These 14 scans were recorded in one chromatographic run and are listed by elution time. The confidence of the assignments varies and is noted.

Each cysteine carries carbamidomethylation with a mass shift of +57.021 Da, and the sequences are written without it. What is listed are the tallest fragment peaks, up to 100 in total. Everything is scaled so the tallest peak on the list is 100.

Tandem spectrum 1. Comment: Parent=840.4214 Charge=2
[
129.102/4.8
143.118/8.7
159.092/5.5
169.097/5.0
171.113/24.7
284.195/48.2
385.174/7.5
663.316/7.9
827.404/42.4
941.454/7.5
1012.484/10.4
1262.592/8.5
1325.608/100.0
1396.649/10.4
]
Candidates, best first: {"AVLAPSEANPATGYYR": "high"}
Fragment assignments:
143.118 → a2
169.097 → int AP
171.113 → b2
284.195 → b3
385.174 → int APSE
827.404 → y7
941.454 → y8
1012.484 → y9
1325.608 → y12
1396.649 → y13

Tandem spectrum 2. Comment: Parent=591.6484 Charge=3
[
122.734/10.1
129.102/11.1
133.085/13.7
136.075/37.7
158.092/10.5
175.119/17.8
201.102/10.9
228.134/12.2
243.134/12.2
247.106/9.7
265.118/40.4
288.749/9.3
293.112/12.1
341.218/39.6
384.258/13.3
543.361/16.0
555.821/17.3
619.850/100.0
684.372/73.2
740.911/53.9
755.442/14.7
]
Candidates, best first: {"EYLEGAGAARPDIAALR": "high"}
Fragment assignments:
136.075 → imm Y
158.092 → y1-17
175.119 → y1
243.134 → int LE
265.118 → a2
293.112 → b2
543.361 → y5
555.821 → y11^2
619.850 → y13^2
684.372 → y14^2
740.911 → y15^2
755.442 → y7

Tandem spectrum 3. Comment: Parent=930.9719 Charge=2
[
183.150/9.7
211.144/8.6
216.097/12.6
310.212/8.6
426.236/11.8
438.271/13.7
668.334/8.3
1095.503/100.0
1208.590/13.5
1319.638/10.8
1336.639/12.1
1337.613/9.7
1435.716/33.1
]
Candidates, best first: {"TNPIVQIPSQDGTSFTR": "high"}
Fragment assignments:
183.150 → int PI-28
211.144 → int PI
216.097 → b2
310.212 → int PIV
426.236 → b4
438.271 → int PIVQ
668.334 → y6
1095.503 → y10
1208.590 → y11
1319.638 → y12-17
1336.639 → y12
1435.716 → y13

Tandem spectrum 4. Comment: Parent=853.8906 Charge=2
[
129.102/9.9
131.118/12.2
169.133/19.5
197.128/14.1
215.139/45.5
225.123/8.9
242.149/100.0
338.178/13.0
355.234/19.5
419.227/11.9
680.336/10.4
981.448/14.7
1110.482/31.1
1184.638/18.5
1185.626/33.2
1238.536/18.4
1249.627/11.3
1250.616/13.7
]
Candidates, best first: {"TGNPVQEWDAAAEYR": "high"}
Fragment assignments:
338.178 → y2
680.336 → y6
981.448 → y8
1110.482 → y9
1238.536 → y10

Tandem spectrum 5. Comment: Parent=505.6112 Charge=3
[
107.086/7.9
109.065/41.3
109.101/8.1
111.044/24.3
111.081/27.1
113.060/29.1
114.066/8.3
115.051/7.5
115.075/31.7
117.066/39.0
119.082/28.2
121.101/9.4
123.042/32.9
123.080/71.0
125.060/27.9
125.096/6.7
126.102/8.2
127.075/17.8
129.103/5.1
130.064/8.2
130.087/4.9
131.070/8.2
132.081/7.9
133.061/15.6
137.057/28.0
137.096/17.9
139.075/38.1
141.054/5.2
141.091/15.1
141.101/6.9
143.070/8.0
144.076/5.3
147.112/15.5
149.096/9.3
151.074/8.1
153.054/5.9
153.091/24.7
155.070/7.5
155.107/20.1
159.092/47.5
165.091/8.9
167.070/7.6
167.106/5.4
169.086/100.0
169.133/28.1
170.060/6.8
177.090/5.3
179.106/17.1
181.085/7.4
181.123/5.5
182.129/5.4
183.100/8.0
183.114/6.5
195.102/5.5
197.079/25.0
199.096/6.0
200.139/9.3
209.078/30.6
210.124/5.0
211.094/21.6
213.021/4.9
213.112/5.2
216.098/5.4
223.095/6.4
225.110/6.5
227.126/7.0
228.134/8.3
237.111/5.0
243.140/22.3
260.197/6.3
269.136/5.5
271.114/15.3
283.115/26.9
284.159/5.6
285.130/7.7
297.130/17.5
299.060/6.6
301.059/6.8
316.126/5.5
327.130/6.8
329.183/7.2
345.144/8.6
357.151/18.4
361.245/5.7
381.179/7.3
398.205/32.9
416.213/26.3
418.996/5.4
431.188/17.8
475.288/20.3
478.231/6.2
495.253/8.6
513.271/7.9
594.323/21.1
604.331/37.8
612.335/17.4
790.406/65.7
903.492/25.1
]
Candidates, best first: {"QVTSPVLWENTIK": "very high"}
Fragment assignments:
129.103 → y1-18
130.087 → y1-17
147.112 → y1
159.092 → imm W
181.123 → y3^2
200.139 → a2
210.124 → b2-18
228.134 → b2
260.197 → y2
284.159 → int SPV
329.183 → b3
361.245 → y3
398.205 → b4-18
416.213 → b4
475.288 → y4
495.253 → b5-18
513.271 → b5
594.323 → b6-18
604.331 → y5
612.335 → b6
790.406 → y6
903.492 → y7

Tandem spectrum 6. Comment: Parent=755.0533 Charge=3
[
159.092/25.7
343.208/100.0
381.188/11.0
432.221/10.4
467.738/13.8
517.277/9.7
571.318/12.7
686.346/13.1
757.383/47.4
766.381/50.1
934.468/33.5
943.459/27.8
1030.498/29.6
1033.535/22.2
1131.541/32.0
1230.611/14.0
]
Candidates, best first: {"ALASHASQPAVVTSWADLDPAR": "very high"}
Fragment assignments:
159.092 → imm W
343.208 → y3
432.221 → b9^2
467.738 → b10^2
517.277 → b11^2
571.318 → y5
686.346 → y6
757.383 → y7
766.381 → b8
934.468 → b10
943.459 → y8
1030.498 → y9
1033.535 → b11
1131.541 → y10
1230.611 → y11

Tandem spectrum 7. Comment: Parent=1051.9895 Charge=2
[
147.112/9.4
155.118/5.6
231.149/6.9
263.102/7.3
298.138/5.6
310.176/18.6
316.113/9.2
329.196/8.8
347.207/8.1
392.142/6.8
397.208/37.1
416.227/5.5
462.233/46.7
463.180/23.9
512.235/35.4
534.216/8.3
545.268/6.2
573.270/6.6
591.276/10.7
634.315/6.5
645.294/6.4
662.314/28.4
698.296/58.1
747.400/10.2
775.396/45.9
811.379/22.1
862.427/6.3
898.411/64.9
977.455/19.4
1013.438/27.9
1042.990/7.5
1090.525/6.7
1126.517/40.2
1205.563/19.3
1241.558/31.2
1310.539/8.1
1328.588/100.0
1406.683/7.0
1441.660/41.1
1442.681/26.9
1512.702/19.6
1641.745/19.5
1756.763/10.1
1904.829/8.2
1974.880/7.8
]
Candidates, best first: {"KAFDEAISDLDSLGEDSYK": "very high"}
Fragment assignments:
147.112 → y1
263.102 → int FD
310.176 → y2
316.113 → int DEA
329.196 → b3-18
347.207 → b3
392.142 → int FDE
397.208 → y3
462.233 → b4
463.180 → int AFDE
512.235 → y4
573.270 → b5-18
591.276 → b5
634.315 → a6
662.314 → b6
698.296 → y6
747.400 → a7
775.396 → b7
811.379 → y7
862.427 → b8
898.411 → y8
977.455 → b9
1013.438 → y9
1042.990 → precursor-18^2
1126.517 → y10
1205.563 → b11
1241.558 → y11
1328.588 → y12
1441.660 → y13
1512.702 → y14
1641.745 → y15
1756.763 → y16
1974.880 → y18

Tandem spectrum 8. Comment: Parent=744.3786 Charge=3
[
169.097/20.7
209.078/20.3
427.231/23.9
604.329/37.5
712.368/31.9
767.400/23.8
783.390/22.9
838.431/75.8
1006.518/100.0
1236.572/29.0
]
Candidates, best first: {"AGLDAAAAAAVLDDPAAYTEQVK": "high"}
Fragment assignments:
169.097 → int PA
604.329 → y5
712.368 → b9
767.400 → y6
783.390 → b10
838.431 → y7
1006.518 → y9
1236.572 → y11

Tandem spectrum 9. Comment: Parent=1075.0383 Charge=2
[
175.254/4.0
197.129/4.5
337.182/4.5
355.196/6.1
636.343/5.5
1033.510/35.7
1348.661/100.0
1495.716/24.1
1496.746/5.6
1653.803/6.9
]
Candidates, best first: {"LDAPVSAFPAFPGNEANYLR": "high"}
Fragment assignments:
197.129 → int PV
355.196 → int APVS
636.343 → y5
1033.510 → y9
1348.661 → y12
1495.716 → y13
1653.803 → y15

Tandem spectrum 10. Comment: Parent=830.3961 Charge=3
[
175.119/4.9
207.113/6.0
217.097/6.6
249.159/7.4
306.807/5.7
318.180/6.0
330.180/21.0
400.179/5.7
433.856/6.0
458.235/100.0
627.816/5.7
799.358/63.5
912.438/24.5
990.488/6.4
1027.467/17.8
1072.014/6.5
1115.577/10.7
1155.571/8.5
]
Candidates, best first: {"FSLYFLGYEDVKDIPEDPADR": "high"}
Fragment assignments:
175.119 → y1
207.113 → a2
217.097 → b2-18
318.180 → int FLG
330.180 → b3-18
400.179 → y7^2
458.235 → y4
627.816 → y11^2
799.358 → y7
912.438 → y8
1027.467 → y9
1155.571 → y10

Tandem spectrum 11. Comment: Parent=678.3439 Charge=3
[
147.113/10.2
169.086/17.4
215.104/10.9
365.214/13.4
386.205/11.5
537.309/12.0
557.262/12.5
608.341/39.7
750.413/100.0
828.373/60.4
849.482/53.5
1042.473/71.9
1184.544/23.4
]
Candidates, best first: {"IPNATSEDVDAAVAAATAAFK": "high"}
Fragment assignments:
147.113 → y1
215.104 → int DV
365.214 → y3
537.309 → y5
608.341 → y6
750.413 → y8
828.373 → b8
849.482 → y9
1042.473 → b10
1184.544 → b12

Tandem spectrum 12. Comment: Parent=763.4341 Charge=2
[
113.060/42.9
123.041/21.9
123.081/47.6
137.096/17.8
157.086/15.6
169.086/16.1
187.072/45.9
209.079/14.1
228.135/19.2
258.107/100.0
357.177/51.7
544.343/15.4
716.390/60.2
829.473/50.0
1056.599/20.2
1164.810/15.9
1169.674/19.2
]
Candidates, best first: {"DAAVLNLLGDAAAALK": "high"}
Fragment assignments:
187.072 → b2
228.135 → int LN
258.107 → b3
357.177 → b4
544.343 → y6
716.390 → y8
829.473 → y9
1056.599 → y11
1169.674 → y12

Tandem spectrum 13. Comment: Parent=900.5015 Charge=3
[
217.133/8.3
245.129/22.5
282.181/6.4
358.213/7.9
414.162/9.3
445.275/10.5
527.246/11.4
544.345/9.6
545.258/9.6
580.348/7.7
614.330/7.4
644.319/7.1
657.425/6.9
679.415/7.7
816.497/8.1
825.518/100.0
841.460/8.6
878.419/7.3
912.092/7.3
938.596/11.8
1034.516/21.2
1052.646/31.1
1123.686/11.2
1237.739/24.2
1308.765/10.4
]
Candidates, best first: {"SGTADLVAYGVPFIANANLPALVAAGVK": "high"}
Fragment assignments:
217.133 → int PF-28
245.129 → int PF
282.181 → int LPA
358.213 → int PFI
414.162 → b5-18
445.275 → y5
527.246 → b6-18
544.345 → y6
545.258 → b6
614.330 → int PFIANA
644.319 → b7
657.425 → y7
825.518 → y9
878.419 → b9
938.596 → y10
1034.516 → b11
1052.646 → y11
1123.686 → y12
1237.739 → y13
1308.765 → y14

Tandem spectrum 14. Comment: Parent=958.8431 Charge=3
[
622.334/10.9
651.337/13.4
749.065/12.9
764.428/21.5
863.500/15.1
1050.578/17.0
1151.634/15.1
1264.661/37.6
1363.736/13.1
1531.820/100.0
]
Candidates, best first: {"IGVNAGASDVSATSLPAVNTWVLEFVTR": "low"}
Fragment assignments:
651.337 → y5
764.428 → y6
863.500 → y7
1264.661 → y10
1363.736 → y11
1531.820 → y13

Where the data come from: The sample analysed here came from Chlamydomonas reinhardtii. Recorded for this sample: material: soluble secretome of mating gametes; extract: SDS-PAGE gel slice, tryptic digest. Peptides were produced with trypsin as the protease. The mass spectrometer was Orbitrap Fusion.